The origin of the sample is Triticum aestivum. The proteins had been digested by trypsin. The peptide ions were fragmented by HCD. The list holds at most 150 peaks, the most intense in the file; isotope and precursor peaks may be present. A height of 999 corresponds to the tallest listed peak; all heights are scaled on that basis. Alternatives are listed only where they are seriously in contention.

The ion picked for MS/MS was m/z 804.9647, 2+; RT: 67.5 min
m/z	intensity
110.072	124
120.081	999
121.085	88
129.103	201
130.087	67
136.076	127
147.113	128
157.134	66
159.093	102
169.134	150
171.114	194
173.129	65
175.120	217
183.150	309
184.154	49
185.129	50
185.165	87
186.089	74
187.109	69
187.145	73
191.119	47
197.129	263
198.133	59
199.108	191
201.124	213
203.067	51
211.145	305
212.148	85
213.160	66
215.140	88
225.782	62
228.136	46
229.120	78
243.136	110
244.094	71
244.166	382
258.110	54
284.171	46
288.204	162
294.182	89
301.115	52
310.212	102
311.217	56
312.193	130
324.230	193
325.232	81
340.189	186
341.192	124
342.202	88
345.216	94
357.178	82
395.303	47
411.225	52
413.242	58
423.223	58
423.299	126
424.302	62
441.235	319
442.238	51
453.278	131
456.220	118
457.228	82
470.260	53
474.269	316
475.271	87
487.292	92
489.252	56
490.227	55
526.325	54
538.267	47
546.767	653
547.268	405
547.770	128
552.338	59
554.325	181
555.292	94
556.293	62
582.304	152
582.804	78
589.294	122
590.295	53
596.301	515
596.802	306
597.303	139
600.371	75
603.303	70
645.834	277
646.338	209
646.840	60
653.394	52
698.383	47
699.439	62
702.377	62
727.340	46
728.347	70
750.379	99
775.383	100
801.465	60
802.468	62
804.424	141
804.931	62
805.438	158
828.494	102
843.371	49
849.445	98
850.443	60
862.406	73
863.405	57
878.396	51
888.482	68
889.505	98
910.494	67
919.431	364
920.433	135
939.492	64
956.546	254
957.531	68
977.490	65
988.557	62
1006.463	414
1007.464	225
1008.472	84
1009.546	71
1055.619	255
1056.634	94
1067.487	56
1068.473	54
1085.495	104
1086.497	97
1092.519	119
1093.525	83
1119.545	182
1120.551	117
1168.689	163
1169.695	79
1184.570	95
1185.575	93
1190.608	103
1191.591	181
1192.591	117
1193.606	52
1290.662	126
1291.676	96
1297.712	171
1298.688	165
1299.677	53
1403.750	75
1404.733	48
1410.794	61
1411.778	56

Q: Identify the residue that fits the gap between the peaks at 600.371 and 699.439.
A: The spacing of 99.068 matches valine (V), whose residue mass is 99.068.

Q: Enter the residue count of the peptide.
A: 15 amino acid residues.

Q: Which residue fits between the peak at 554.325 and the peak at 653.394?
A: Spacing 99.069 -> valine (V), residue mass 99.068.

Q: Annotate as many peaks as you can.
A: y1+ 147.113; y2+ 244.166; y3+ 345.216; y5+ 487.292; y6+ 600.371; y7+ 699.439; y8+ 828.494; y9+ 956.546; y10+ 1055.619; y11+ 1168.689; y12+ 1297.712; y13+ 1410.794; b2+ 199.108; b3+ 312.193; b4+ 441.235; b5+ 554.325; b6+ 653.394; b8+ 910.494; b9+ 1009.546; y1-H2O+ 129.103; y1-NH3+ 130.087; y5-NH3+ 470.260; b3-H2O+ 294.182; b4-H2O+ 423.223; a2+ 171.114; a4+ 413.242; a5+ 526.325; internal-PLE 340.189; internal-ELV 342.202; internal-VQE 357.178; internal-PLELV 552.338; b4+ M+1 442.238; y11+ M+1 1169.695

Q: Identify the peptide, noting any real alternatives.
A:
1) TPLELVQEVLAATPK (0.99)
Likely interfering peptide: LTGHGHFVQDVVISSDGQFALSGSWDGELR (4+, m/z 804.40): y1+ 175.120; b2+ 215.140; y2+ 288.204; y4+ 474.269; y5+ 589.294; b6+ 603.303; b8+ 849.445; y7+ 862.406; y8+ 919.431; y9+ 1006.463; b10+ 1092.519; y10+ 1119.545; b11+ 1191.591; b12+ 1290.662; b13+ 1403.750